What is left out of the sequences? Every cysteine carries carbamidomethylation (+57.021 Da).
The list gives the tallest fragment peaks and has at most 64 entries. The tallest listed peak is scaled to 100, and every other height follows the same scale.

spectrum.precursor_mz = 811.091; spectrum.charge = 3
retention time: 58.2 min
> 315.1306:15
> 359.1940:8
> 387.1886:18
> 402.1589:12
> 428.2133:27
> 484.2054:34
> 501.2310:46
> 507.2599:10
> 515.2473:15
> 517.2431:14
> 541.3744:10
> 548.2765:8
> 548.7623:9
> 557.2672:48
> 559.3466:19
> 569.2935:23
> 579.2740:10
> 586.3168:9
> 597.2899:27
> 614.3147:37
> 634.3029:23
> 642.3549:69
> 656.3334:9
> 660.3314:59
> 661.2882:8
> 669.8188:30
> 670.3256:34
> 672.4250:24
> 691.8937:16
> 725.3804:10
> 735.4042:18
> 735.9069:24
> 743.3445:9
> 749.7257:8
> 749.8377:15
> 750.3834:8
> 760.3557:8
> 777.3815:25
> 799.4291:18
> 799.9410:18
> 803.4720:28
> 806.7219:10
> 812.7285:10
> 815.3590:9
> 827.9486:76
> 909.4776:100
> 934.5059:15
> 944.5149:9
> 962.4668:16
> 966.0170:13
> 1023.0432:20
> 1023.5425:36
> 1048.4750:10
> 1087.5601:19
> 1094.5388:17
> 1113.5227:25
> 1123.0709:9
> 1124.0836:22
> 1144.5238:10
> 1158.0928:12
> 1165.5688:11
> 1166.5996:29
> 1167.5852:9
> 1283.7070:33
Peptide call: unidentified
Measured neutral mass: 2430.251 Da

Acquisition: Material from Adineta vaga was analysed. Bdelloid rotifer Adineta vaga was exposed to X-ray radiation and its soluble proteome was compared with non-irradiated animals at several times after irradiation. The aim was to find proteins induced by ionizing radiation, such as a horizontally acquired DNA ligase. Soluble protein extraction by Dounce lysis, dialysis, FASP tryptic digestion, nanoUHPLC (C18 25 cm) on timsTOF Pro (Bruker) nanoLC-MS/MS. Conditions of this sample: material: whole animal soluble protein extract. Digestion enzyme: trypsin. The peptides were measured on timsTOF Pro.